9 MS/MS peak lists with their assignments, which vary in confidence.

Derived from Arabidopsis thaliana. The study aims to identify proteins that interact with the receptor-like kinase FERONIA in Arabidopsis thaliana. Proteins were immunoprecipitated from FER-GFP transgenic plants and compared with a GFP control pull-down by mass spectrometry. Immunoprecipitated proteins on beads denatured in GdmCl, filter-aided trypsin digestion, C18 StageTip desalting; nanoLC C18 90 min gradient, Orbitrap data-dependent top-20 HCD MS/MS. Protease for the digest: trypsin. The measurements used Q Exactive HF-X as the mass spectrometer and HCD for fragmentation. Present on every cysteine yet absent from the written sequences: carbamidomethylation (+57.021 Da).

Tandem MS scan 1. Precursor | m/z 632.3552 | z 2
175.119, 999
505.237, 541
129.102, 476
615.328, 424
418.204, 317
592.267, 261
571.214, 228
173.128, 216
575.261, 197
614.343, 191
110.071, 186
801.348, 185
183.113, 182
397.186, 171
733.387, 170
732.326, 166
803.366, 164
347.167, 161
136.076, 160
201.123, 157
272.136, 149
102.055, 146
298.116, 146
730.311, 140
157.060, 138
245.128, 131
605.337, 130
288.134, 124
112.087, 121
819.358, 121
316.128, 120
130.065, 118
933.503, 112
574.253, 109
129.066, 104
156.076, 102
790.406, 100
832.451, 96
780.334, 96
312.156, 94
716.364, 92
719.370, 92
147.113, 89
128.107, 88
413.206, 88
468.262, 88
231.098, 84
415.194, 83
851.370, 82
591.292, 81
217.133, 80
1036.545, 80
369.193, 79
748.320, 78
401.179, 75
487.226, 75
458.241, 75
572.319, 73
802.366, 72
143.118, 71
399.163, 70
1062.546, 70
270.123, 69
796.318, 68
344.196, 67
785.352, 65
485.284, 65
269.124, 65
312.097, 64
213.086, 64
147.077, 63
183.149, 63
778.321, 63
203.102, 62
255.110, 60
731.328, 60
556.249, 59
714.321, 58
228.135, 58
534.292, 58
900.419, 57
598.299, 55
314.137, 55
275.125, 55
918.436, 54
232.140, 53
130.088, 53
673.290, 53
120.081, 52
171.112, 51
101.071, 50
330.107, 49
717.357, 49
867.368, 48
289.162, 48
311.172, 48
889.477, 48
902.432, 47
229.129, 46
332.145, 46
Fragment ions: y1-H2O (129.10); y9 (790.41); y8 (719.37); y1 (147.11); y11 (1036.55); y1-NH3 (130.09); F immonium (120.08); Q immonium (101.07); y10 (889.48)
Call: KVFVAGATGQTGK
Est. probability: 90%
PTMs: none; Elemental formula: C56H94N16O17; Intensity explained: 9%; Backbone bonds with an ion: 5 of 12; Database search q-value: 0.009; Species: Arabidopsis thaliana; Measured neutral mass: 1262.696 Da

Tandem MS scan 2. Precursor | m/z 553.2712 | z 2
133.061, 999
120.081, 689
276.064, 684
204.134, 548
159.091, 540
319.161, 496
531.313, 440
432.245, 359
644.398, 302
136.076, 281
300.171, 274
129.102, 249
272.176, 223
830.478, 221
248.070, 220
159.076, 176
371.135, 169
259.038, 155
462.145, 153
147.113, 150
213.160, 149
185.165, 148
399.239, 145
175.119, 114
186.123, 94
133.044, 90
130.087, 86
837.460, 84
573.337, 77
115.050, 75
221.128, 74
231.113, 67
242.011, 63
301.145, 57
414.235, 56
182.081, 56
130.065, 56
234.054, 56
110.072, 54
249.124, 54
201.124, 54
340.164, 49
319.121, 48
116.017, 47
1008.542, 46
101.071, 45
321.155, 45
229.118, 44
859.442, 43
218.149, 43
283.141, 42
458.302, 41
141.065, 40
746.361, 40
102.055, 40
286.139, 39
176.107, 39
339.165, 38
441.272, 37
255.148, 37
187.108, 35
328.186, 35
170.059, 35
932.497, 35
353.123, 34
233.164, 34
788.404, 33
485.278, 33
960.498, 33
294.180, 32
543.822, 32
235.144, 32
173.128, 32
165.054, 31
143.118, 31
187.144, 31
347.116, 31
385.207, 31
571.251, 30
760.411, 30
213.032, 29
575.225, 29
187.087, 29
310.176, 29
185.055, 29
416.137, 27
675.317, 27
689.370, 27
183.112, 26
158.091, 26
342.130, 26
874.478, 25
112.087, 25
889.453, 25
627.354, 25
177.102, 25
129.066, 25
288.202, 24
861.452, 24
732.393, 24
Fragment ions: b2 (276.06); y2 (204.13); W immonium (159.09); y3 (319.16); y5 (531.31); y4 (432.25); y6 (644.40); y1-H2O (129.10); y7 (830.48); a2 (248.07); b3 (462.15); y1 (147.11); WIV internal (399.24); y2-H2O (186.12); C(cam) immonium (133.04); y1-NH3 (130.09); y4-H2O (414.24); IDG internal (286.14); IVID internal (441.27); y2-NH3 (187.11); VID internal (328.19); VIDG internal (385.21); b4 (575.23)
Call: DCWIVIDGK
Est. probability: 99%
PTMs: only the fixed ones; Elemental formula: C49H76N12O15S; Intensity explained: 46%; Backbone bonds with an ion: 7 of 8; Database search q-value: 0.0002; Species: Arabidopsis thaliana; Measured neutral mass: 1104.528 Da

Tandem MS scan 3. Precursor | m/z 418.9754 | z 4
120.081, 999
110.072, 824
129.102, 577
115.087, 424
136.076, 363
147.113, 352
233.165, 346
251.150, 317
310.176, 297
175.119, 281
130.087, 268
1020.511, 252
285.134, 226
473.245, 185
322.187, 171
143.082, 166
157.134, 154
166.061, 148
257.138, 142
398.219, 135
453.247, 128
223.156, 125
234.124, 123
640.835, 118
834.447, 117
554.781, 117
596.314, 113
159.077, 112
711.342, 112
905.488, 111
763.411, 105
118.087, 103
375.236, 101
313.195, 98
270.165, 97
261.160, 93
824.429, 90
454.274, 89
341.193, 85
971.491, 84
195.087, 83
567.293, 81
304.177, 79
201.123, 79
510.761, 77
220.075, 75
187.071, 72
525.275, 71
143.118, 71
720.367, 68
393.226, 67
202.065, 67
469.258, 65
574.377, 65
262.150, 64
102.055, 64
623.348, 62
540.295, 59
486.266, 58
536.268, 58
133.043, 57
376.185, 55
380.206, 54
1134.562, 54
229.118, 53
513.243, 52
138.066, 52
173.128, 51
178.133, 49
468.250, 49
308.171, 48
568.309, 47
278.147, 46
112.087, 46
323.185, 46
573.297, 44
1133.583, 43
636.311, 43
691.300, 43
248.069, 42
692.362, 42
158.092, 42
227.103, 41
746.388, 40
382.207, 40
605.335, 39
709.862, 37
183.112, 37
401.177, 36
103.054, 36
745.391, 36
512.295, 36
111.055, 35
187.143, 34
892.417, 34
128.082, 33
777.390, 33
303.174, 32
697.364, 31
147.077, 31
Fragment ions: F immonium (120.08); H immonium (110.07); y1-H2O (129.10); a2 (115.09); Y immonium (136.08); y1 (147.11); FI-CO internal (233.17); LH internal (251.15); y2 (310.18); y1-NH3 (130.09); y9 (1020.51); HF internal (285.13); y12+++ (473.25); ALH internal (322.19); b2 (143.08); HF-CO internal (257.14); LHF internal (398.22); y8++ (453.25); LH-CO internal (223.16); y11++ (640.84); y7 (834.45); DA-CO internal (159.08); y8 (905.49); y6 (763.41); FI internal (261.16); y10++ (567.29); ID-CO internal (201.12); y9++ (510.76); DA internal (187.07); b4 (393.23); ALHF internal (469.26); E immonium (102.06); b5 (540.30); y4 (536.27); FID internal (376.19); ID internal (229.12); HFID internal (513.24); R-NH3 immonium (112.09); y10 (1133.58); y5 (692.36); PE internal (227.10); y6-NH3 (746.39); y6++ (382.21); y6-H2O (745.39); a5 (512.30); y2-NH3++ (147.08)
Call: AALHFIDAAARPEYK
Est. probability: 99%
PTMs: none; Elemental formula: C77H117N21O21; Intensity explained: 68%; Backbone bonds with an ion: 12 of 14; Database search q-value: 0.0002; Measured neutral mass: 1671.872 Da

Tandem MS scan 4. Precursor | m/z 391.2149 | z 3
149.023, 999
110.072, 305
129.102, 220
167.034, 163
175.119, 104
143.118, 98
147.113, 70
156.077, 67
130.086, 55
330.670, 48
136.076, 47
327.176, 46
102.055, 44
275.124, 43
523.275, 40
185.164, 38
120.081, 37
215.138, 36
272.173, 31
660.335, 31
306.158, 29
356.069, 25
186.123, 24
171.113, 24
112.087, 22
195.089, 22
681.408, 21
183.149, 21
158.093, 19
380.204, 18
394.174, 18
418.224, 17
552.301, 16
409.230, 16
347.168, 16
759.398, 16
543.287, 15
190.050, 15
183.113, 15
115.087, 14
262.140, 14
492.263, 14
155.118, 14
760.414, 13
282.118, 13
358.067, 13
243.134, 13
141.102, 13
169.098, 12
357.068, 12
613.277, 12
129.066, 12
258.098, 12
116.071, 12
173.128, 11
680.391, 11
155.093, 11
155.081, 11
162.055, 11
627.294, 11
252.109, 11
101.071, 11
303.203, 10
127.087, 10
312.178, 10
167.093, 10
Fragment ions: H immonium (110.07); y1 (175.12); a2 (143.12); y5++ (330.67); E immonium (102.06); y4 (523.28); y2 (272.17); y5 (660.34); b2 (171.11); R-NH3 immonium (112.09); y1-NH3 (158.09); y6++ (380.20); y3 (409.23); y6 (759.40); y4++ (262.14); y8-H2O++ (492.26)
Call: AVEIVHNHPR
Est. probability: 99%
PTMs: none; Elemental formula: C51H82N18O14; Intensity explained: 26%; Backbone bonds with an ion: 7 of 9; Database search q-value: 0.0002; Species: Arabidopsis thaliana; Measured neutral mass: 1170.623 Da

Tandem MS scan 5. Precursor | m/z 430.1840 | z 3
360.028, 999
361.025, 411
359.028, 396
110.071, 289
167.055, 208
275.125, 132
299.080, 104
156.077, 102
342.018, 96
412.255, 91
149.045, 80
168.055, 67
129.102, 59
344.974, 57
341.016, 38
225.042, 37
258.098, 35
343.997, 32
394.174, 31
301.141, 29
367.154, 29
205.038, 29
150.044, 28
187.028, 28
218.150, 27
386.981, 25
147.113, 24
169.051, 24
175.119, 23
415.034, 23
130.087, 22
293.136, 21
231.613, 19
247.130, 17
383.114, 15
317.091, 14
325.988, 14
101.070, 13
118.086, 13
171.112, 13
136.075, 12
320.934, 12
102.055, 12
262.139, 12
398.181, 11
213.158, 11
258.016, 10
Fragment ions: H immonium (110.07); y1-H2O (129.10); b6++ (367.15); y1 (147.11); y1-NH3 (130.09); Q immonium (101.07); Y immonium (136.08); y2 (262.14)
Call: HQSHQDYMDK
Est. probability: 65%
Measured neutral mass: 1287.530 Da

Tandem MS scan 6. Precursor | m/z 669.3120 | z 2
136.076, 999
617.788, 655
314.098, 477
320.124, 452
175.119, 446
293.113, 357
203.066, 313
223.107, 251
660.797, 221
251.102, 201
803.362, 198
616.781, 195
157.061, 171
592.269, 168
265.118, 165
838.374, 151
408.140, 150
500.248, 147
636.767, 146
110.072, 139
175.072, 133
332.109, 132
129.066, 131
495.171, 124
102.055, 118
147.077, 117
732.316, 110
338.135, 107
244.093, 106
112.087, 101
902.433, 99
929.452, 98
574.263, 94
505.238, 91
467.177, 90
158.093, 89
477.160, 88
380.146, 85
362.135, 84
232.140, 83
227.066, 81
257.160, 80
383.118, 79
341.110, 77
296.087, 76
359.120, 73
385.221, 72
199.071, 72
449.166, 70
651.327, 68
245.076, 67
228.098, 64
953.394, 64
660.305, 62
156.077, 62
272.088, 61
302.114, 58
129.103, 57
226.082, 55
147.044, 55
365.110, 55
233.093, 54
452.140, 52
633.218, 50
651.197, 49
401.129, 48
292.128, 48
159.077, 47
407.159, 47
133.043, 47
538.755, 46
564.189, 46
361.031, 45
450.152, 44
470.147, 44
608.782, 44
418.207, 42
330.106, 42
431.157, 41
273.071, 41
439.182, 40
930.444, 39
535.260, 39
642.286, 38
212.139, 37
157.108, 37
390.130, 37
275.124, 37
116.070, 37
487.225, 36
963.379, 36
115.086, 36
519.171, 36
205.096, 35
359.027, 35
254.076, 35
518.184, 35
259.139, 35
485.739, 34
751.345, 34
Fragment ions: y1 (175.12); p-NH3++ (660.80); b7 (803.36); y7 (838.37); b4 (500.25); E immonium (102.06); R-NH3 immonium (112.09); y1-NH3 (158.09); b3 (385.22); y8 (953.39); p-H2O++ (660.31); C(cam) immonium (133.04); y4 (535.26); y1-H2O (157.11); b8 (963.38); y2-NH3 (259.14); y6 (751.35)
Call: RLDDSSECVTR
Est. probability: 90%
PTMs: only the fixed ones; Elemental formula: C51H88N18O22S; Intensity explained: 17%; Backbone bonds with an ion: 6 of 10; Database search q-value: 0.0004; Measured neutral mass: 1336.609 Da

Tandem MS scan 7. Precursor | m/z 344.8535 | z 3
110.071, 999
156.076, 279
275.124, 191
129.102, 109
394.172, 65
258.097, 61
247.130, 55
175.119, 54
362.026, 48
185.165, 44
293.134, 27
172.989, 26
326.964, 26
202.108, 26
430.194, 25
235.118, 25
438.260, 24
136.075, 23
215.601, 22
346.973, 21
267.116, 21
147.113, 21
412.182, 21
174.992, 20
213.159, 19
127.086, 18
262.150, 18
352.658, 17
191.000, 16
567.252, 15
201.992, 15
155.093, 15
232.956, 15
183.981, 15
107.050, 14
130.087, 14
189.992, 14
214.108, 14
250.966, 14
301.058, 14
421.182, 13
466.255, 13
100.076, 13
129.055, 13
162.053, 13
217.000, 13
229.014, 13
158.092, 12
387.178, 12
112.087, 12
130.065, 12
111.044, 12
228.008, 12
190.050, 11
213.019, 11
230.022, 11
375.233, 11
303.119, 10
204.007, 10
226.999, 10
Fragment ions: H immonium (110.07); y1-H2O (129.10); y1 (147.11); y1-NH3 (130.09); y8++ (466.26)
Call: TKPHTFSSK
Est. probability: 40%
Measured neutral mass: 1031.539 Da

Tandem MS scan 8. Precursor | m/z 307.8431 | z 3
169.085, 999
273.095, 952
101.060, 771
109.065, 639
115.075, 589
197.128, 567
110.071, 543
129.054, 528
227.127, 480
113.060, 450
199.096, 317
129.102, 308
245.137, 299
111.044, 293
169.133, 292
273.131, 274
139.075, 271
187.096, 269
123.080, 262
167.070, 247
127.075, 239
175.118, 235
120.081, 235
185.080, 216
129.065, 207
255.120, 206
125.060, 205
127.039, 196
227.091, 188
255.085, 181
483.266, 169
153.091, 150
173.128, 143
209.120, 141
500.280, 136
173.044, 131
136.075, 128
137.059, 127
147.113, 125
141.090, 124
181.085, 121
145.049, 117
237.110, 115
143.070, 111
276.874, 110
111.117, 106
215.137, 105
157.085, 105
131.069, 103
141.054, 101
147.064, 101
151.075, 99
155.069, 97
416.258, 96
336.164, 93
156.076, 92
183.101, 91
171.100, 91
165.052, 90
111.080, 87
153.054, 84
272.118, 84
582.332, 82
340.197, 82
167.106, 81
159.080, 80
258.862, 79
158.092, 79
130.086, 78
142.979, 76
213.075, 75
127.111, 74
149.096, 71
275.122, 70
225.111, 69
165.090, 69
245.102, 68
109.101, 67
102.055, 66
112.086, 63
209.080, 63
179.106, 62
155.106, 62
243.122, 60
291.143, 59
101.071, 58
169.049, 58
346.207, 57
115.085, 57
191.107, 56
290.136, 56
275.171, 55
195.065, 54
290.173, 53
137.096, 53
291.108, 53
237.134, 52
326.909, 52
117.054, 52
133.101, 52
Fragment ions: H immonium (110.07); y1-H2O (129.10); y4 (483.27); y1 (147.11); a2 (215.14); y5 (582.33); y6++ (340.20); y1-NH3 (130.09); a1 (102.06); Q immonium (101.07); y3 (346.21); y2 (275.17)
Call: EIPVHAQK
Est. probability: 90%
PTMs: none; Elemental formula: C41H68N12O12; Intensity explained: 10%; Backbone bonds with an ion: 6 of 7; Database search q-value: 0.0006; Measured neutral mass: 920.507 Da

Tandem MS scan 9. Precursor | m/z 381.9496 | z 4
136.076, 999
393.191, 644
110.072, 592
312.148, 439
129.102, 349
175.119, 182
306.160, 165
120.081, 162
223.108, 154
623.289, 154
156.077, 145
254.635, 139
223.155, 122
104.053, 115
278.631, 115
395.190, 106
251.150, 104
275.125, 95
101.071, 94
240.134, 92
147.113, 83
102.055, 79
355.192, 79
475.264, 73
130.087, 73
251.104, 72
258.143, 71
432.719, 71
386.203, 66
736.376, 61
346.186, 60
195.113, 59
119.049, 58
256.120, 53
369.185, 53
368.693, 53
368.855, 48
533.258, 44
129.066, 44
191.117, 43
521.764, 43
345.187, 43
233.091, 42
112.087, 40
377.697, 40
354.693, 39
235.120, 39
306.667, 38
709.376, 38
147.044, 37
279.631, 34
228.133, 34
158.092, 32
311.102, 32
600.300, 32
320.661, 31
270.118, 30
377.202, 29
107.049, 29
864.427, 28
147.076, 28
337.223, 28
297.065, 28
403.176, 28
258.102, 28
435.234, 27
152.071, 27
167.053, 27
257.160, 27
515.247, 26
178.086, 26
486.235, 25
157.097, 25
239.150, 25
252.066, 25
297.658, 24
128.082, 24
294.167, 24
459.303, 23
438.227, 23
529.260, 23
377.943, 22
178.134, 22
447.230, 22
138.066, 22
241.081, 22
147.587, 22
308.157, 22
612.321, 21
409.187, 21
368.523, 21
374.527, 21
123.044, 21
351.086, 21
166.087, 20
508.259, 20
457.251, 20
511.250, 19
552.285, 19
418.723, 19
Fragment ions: H immonium (110.07); b5++ (312.15); y1-H2O (129.10); b5 (623.29); b4++ (254.64); Q immonium (101.07); y1 (147.11); E immonium (102.06); y1-NH3 (130.09); y2-NH3 (258.14); b7++ (432.72); y3-H2O (386.20); b6 (736.38); b6++ (368.69); y4 (533.26); R-NH3 immonium (112.09); b7 (864.43); y2-H2O (257.16); y4-H2O (515.25); b2 (294.17); b2++ (147.59); b9+++ (374.53); b4 (508.26); b9-H2O++ (552.29)
Call: HRVDDIQKEEQK
Est. probability: 99%
PTMs: none; Elemental formula: C63H105N21O23; Intensity explained: 33%; Backbone bonds with an ion: 8 of 11; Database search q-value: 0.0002; Measured neutral mass: 1523.769 Da